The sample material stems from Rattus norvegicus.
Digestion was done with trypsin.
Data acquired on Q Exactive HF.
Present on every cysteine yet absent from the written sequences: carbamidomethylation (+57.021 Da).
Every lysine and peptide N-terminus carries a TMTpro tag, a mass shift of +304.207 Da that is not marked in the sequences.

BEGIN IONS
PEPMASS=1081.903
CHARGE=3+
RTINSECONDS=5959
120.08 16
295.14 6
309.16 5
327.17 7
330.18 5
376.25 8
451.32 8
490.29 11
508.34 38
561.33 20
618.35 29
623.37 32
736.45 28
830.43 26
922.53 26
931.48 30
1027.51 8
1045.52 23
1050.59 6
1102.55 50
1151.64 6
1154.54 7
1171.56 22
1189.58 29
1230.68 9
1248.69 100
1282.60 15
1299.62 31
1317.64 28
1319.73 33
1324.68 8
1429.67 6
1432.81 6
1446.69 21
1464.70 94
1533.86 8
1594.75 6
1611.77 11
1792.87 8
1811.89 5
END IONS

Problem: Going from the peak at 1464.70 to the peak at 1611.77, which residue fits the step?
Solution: A gap of 147.07 fits phenylalanine (F), residue mass 147.07.

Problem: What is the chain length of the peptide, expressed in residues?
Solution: Residue count: 25.

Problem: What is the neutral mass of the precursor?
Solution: Neutral mass = 3 × (m/z − 1.00728) = 3242.687 Da.

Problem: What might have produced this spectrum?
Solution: ANAGPDTNGSQFFVTLAPTQWLDGK (confident, 99%)

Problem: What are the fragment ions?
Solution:
y8	1248.69
b12	1464.70
b9	1102.55
y2	508.34
y9	1319.73
y3	623.37
b11-H2O	1299.62
b7	931.48
b4	618.35
b10	1189.58
b11	1317.64
y4	736.45
y5	922.53
b6	830.43
b8	1045.52
b10-H2O	1171.56
b12-H2O	1446.69
b3	561.33
immonium F	120.08
b2	490.29
b13	1611.77
y8-H2O	1230.68
b1	376.25
y1	451.32
b8-H2O	1027.51
y11	1533.86
internal PTQ	327.17
y6	1050.59
b13-NH3	1594.75
y7	1151.64
internal FF	295.14
y10	1432.81
internal PTQ-H2O	309.16
b15	1811.89

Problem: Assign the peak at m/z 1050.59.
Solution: m/z 1050.59 = y6; the last 6 residues (QWLDGK), charge 1+.

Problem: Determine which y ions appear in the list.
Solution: y1, y2, y3, y4, y5, y6, y7, y8, y9, y10 and y11.

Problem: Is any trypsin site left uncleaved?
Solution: Count: 0.